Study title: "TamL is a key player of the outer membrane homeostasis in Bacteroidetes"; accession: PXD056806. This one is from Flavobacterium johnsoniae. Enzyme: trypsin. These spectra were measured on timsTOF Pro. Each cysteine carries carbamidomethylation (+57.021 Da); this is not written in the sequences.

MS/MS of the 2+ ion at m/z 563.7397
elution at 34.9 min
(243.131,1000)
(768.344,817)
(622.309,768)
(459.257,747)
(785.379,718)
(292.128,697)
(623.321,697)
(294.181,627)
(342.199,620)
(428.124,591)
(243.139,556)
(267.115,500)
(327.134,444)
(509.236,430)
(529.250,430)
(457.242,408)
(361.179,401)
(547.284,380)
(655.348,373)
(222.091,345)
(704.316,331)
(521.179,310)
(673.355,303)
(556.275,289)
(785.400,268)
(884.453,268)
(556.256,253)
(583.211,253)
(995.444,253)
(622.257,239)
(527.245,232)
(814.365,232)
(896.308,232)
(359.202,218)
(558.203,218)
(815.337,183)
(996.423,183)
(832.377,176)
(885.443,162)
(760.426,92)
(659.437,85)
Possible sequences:
- MYQCSYFK (very strong, 99%)
Intensity explained: 20%
Bond coverage: 6 of 7
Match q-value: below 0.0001
Taxon: Flavobacterium johnsoniae
Observed mass: 1125.465 Da
Peak assignments: 294.181 is y(2), 457.242 is y(3), 704.316 is y(5), 832.377 is y(6), 995.444 is y(7), 583.211 is b(4), 527.245 is y(4)-NH3, 814.365 is y(6)-H2O, 815.337 is y(6)-NH3, 267.115 is a(2)